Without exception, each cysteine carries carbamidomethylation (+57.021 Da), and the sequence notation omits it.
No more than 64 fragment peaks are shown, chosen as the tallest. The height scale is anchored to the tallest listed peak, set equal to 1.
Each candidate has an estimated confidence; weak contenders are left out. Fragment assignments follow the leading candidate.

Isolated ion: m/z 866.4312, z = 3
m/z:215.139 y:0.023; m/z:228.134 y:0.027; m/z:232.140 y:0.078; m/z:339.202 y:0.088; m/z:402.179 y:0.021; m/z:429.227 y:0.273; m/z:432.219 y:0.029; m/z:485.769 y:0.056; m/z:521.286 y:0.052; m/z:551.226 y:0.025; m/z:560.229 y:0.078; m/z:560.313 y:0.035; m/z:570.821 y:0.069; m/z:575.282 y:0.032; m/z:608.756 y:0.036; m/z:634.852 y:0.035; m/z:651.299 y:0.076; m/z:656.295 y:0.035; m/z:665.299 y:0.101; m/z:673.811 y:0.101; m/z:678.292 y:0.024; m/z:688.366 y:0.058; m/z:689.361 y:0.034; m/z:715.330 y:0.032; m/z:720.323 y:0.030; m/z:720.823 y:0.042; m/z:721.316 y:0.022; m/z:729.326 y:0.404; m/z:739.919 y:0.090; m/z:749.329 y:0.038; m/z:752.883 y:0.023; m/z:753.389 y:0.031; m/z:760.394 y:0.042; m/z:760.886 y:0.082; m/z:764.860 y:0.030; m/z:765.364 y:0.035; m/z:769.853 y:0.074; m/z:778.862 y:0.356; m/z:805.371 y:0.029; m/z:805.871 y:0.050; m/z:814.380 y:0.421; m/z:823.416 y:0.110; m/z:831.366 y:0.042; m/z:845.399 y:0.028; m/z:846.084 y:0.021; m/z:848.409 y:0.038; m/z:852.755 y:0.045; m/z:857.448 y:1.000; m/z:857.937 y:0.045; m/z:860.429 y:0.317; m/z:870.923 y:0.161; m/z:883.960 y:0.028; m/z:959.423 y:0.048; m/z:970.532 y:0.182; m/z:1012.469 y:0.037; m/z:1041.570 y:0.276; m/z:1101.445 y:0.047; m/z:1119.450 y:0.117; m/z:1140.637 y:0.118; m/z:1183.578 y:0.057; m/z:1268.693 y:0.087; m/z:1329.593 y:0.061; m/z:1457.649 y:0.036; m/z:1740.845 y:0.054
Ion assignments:
y(2)+ 232.140
y(4)+ 432.219
y(5)+ 560.313
y(6)+ 689.361
y(7)+ 760.394
y(8)+ 857.448
y(8)++ 429.227
y(9)+ 970.532
y(9)++ 485.769
y(10)+ 1041.570
y(10)++ 521.286
y(11)+ 1140.637
y(11)++ 570.821
y(12)+ 1268.693
y(12)++ 634.852
y(14)++ 739.919
y(16)++ 883.960
y(22)+++ 823.416
b(7)+ 831.366
b(8)+ 959.423
b(9)+ 1119.450
b(9)++ 560.229
b(10)++ 608.756
b(11)+ 1329.593
b(11)++ 665.299
b(12)+ 1457.649
b(12)++ 729.326
b(13)++ 778.862
b(14)++ 814.380
b(15)+ 1740.845
b(15)++ 870.923
b(21)++ 1183.578
b(9)-H2O+ 1101.445
b(9)-H2O++ 551.226
b(11)-H2O++ 656.295
b(12)-H2O++ 720.323
b(13)-H2O++ 769.853
b(14)-H2O++ 805.371
b(14)-NH3++ 805.871
parent-H2O+++ 860.429
internal QV 228.134
internal PLQ 339.202
b(12)-H2O++ isotope 720.823
Candidate: EGPFREDQCPLQVALPAEKAEGR
Probability correct: 99%
Calculated monoisotopic mass: 2596.2704 Da
Explained intensity: 86%
Measured neutral mass: 2596.272 Da

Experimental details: The sample: run type: standard. The experiment used HCD for fragmentation. The sample consists of synthetic peptides.